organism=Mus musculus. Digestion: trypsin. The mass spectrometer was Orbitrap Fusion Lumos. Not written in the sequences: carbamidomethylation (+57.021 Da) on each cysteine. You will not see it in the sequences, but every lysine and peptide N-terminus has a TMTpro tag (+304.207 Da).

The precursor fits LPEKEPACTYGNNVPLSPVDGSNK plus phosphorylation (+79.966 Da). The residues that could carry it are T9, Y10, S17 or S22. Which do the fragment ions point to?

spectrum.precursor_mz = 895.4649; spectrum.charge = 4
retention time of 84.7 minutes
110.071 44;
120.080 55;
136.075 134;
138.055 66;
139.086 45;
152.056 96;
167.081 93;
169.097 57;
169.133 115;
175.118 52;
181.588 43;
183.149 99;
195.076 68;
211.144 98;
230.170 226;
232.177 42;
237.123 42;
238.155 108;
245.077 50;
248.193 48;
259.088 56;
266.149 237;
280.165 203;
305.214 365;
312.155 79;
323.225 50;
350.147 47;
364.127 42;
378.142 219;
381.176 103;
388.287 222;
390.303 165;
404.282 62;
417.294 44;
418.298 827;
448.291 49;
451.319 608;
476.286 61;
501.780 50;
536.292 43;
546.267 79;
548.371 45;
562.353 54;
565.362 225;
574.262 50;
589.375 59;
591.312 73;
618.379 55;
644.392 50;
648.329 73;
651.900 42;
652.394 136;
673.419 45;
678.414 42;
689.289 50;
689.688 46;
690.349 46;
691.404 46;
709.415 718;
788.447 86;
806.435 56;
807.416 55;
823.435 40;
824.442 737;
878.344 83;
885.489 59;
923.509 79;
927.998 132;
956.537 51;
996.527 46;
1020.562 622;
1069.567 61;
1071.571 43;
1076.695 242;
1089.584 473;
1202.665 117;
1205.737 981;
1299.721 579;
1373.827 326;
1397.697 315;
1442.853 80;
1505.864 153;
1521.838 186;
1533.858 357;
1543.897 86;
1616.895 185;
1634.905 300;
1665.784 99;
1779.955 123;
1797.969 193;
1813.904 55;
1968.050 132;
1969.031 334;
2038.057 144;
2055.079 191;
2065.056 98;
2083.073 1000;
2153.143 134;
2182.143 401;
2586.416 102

ion(s): y4 at 709.415, y5 at 824.442 and y7 at 1020.562 | fits: S17 | does not fit: S22. The fragment evidence, b12 at 1969.031, b13 at 2083.073 and b14 at 2182.143, agrees with S17 but not with Y10. A fit to b12 at 1969.031, b13 at 2083.073 and b14 at 2182.143 is obtained with S17 and not with T9. The modification lies on S17, hence LPEKEPACTYGNNVPLS(ph)PVDGSNK.

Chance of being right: 99%
What each peak is: 136.075 is imm(Y), 169.097 is int(PA), 183.149 is int(PL-CO), 211.144 is int(PL), 305.214 is cleaved tag, 312.155 is int(PVD), 364.127 is int(S(ph)PV), 378.142 is int(PLS(ph)), 390.303 is a1, 418.298 is b1, 451.319 is y1, 501.780 is y7-H2O^2, 562.353 is int(EK), 565.362 is y2, 574.262 is int(PLS(ph)PV), 644.392 is b3, 651.900 is b6^2, 652.394 is y3, 678.414 is b7-H2O^2, 689.289 is int(PLS(ph)PVD), 690.349 is y10-H2O^2, 691.404 is y4-H2O, 709.415 is y4, 788.447 is int(PEKE), 806.435 is y5-H2O, 807.416 is y5-NH3, 824.442 is y5, 923.509 is y6, 927.998 is b11^2, 956.537 is int(PEKEPA), 1020.562 is y7, 1076.695 is b4, 1089.584 is y8-H3PO4, 1202.665 is y9-H3PO4, 1205.737 is b5, 1299.721 is y10-H3PO4, 1373.827 is b7, 1397.697 is y10, 1505.864 is a8, 1533.858 is b8, 1616.895 is b9-H2O, 1634.905 is b9, 1779.955 is b10-H2O, 1797.969 is b10, 1969.031 is b12, 2055.079 is a13, 2065.056 is b13-H2O, 2083.073 is b13, 2182.143 is b14